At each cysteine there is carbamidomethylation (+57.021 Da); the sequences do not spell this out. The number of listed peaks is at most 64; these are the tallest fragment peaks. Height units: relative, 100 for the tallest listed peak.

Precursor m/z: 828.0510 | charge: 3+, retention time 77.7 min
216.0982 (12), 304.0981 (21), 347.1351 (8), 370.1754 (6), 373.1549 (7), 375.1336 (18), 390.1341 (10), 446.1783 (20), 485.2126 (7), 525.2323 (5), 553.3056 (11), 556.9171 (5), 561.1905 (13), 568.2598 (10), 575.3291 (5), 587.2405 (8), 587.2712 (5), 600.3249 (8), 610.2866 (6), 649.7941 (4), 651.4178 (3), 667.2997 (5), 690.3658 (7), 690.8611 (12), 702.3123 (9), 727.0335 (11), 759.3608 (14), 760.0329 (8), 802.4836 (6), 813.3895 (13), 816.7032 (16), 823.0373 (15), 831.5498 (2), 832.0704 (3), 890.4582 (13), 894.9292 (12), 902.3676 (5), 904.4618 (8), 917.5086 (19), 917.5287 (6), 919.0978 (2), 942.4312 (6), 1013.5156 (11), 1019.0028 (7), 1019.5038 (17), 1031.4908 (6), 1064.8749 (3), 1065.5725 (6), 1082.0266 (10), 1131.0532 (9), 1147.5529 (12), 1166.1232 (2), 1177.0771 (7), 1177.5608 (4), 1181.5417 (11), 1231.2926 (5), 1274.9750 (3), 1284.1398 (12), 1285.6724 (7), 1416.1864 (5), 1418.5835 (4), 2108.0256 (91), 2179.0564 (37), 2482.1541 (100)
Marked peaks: 575.3291 = y4; 802.4836 = y6 +KV; 917.5086 = y7 +D; 690.3658 = y11²⁺; 1019.0028 = y17²⁺; 2108.0256 = y18 +A; 2179.0564 = y19 +A; 1147.5529 = y20²⁺ +D; 304.0981 = b3 +MGD; 375.1336 = b4 +A; 446.1783 = b5 +A; 561.1905 = b6 +D; 1418.5835 = b14; 2482.1541 = prec; 690.8611 = y11²⁺ 13C; 1019.5038 = y17²⁺ 13C
Interpretation: MGDAADDENLALSDFDKVLWEK (strong, 90%)
Error: -2.3 ppm
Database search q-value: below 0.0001
Protein: CubicO group peptidase, beta-lactamase class C family (SAMN05444388_102558, A0A1M5JJ43)
Protein positions: 329-350
Protein's organism: Flavobacterium johnsoniae
Measured neutral mass: 2481.131 Da
Order taken from the database: M1-G2, D7-A11, L12-D14, K17-V18, L19-K22

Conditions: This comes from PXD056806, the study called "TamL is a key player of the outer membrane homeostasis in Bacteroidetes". This sample is of Flavobacterium johnsoniae origin. Recorded for this sample: medium: CYE medium. Peptides were generated by digestion with trypsin. The peptides were measured on timsTOF Pro.